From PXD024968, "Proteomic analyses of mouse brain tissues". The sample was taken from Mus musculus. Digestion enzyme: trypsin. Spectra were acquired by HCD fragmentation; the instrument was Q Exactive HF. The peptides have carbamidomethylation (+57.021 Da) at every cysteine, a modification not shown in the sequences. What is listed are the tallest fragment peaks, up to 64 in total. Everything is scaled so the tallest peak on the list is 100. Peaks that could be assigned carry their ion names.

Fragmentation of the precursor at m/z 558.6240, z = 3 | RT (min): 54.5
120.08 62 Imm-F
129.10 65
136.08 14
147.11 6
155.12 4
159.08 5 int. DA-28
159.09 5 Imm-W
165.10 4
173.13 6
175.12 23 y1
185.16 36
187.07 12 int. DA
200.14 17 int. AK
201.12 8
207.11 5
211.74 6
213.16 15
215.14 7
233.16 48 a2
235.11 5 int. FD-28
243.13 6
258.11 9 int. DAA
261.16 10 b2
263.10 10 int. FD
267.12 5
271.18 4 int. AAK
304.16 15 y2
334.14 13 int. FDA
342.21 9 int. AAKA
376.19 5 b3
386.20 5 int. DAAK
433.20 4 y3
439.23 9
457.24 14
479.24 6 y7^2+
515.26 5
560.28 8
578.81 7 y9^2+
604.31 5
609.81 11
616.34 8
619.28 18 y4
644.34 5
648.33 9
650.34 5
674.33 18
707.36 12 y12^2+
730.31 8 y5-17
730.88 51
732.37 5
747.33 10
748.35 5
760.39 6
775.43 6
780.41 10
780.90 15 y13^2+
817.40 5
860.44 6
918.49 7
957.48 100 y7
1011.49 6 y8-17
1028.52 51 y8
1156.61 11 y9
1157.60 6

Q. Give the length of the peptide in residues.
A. It contains 14 residues.

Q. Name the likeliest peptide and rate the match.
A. IFDAAKAPIQWEER - secure

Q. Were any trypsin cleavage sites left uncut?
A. The peptide has 1, after K6.